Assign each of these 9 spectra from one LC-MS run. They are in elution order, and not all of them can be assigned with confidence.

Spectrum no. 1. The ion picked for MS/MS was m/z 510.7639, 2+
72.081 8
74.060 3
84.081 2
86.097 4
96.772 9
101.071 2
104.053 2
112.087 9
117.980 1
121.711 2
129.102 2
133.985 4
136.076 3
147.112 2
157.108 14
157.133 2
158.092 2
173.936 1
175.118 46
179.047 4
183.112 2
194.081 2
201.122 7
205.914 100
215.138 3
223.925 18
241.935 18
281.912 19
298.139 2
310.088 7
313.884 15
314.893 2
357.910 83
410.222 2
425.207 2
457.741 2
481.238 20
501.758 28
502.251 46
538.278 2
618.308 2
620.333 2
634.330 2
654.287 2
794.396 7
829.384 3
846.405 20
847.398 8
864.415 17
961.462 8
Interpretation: no reliable match

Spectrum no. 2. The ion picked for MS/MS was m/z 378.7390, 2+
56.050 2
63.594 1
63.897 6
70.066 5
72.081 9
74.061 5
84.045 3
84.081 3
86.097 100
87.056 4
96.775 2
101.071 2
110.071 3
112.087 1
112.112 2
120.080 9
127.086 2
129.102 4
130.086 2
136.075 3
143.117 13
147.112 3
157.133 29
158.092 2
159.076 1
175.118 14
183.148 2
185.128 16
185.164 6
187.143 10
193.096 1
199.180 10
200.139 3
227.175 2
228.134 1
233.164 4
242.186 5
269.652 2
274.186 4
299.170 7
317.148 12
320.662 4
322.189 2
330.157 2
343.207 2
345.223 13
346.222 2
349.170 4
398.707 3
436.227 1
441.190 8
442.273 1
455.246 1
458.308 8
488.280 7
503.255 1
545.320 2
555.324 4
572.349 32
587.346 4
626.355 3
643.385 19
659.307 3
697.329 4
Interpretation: LANLAVR
Chance of being right: 95%
Fragment annotation: immonium V = 72.08, immonium L/I = 86.10, immonium N = 87.06, immonium R-NH3 = 112.09, a2 = 157.13, y1-NH3 = 158.09, y1 = 175.12, b2 = 185.13, internal-NL-CO = 200.14, internal-NL = 228.13, y2 = 274.19, b3 = 299.17, y3 = 345.22, y4 = 458.31, y5-NH3 = 555.32, y5 = 572.35, y6-NH3 = 626.36, y6 = 643.39

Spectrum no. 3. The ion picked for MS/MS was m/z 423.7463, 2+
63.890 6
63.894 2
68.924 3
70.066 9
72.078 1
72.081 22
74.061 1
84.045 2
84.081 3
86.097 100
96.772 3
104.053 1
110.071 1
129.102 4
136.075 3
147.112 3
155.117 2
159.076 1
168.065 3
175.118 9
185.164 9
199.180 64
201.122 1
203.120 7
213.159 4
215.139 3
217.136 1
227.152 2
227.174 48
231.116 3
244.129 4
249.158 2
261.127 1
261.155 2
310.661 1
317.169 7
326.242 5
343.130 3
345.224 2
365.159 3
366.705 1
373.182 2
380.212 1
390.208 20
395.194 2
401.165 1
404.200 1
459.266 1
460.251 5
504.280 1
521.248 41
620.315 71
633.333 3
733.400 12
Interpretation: unknown

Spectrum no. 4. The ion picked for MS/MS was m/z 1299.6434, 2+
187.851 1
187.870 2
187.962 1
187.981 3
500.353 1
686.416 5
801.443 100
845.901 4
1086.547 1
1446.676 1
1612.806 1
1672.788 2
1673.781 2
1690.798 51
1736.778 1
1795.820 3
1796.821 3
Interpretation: unidentified

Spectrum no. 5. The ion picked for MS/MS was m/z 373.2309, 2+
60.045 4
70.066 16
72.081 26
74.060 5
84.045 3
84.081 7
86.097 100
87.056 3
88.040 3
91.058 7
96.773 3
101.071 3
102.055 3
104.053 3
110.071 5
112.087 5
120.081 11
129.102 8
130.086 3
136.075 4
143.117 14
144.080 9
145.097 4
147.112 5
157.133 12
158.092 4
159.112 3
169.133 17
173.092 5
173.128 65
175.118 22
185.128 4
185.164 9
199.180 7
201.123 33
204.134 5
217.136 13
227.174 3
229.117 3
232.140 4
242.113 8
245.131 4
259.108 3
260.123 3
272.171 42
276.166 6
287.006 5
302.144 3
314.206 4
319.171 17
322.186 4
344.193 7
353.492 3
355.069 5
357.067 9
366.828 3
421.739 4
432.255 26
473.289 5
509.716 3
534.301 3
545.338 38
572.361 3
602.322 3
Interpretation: unidentified

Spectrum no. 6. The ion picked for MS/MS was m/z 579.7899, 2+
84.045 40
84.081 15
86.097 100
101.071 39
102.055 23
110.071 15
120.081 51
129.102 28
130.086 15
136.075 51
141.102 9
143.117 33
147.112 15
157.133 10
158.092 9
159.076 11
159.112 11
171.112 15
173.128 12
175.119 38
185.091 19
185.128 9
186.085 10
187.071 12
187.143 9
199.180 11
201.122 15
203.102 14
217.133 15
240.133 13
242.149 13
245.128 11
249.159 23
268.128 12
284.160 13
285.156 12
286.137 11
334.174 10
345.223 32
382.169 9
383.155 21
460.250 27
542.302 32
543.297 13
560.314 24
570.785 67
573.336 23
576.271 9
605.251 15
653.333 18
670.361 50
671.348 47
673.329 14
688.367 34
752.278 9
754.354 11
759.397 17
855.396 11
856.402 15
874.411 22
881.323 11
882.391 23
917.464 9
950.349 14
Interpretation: unknown

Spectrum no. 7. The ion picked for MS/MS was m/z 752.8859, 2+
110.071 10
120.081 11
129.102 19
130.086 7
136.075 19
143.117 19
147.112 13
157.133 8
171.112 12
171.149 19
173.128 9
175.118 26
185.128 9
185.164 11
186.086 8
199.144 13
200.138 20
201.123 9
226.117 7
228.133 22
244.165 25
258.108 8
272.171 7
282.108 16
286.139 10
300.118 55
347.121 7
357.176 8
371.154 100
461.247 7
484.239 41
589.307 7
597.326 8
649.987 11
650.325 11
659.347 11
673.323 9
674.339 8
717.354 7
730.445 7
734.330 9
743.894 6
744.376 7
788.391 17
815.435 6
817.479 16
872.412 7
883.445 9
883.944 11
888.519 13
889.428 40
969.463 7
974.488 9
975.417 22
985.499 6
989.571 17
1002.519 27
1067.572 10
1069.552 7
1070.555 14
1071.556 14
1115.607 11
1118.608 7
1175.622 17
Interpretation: GSGQGETASSLELIR
Chance of being right: 90%
Fragment annotation: y1 = 175.12, y6 = 730.45, parent-NH3^2 = 744.38, y7 = 817.48, y8 = 888.52, y9 = 989.57, y10 = 1118.61, y11 = 1175.62

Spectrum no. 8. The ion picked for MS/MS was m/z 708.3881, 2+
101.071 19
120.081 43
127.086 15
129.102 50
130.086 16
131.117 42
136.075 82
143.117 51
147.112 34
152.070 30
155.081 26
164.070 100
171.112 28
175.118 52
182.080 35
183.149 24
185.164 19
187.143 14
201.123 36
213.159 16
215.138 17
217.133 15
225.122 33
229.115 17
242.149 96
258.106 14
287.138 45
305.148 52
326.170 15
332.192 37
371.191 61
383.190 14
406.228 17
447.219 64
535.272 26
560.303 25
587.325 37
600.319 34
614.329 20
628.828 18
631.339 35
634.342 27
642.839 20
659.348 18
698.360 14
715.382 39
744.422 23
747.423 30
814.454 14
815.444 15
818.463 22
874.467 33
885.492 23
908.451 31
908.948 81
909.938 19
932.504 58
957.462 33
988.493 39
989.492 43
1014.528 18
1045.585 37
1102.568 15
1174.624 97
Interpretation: LQEINALVESTAK
Chance of being right: 99%
Fragment annotation: immonium Q = 101.07, y1-H2O = 129.10, y1-NH3 = 130.09, y1 = 147.11, y2-NH3 = 201.12, b2-NH3 = 225.12, b2 = 242.15, b3 = 371.19, y4 = 406.23, y5 = 535.27, y6 = 634.34, y12-H2O^2 = 642.84, y7 = 747.42, y8 = 818.46, y9 = 932.50, y10 = 1045.59, y11 = 1174.62

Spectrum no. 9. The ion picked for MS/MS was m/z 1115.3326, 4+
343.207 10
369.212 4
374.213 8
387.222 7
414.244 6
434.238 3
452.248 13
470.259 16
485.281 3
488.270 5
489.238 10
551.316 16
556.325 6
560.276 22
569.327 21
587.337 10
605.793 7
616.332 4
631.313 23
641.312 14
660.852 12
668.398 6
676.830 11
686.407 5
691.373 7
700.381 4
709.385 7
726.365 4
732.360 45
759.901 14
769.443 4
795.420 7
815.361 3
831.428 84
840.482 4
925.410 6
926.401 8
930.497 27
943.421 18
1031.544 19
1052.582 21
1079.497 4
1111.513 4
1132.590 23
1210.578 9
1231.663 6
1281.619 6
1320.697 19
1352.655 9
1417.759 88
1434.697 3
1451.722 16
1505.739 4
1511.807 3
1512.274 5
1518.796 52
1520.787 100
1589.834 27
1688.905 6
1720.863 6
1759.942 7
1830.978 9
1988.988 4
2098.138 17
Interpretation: unassigned

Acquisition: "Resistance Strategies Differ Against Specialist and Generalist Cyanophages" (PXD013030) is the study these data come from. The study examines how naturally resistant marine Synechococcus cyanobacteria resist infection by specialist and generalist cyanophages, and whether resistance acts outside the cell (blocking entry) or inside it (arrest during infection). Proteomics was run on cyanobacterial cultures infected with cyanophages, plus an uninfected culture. The protease used was trypsin. Instrument and fragmentation method: Q Exactive, HCD.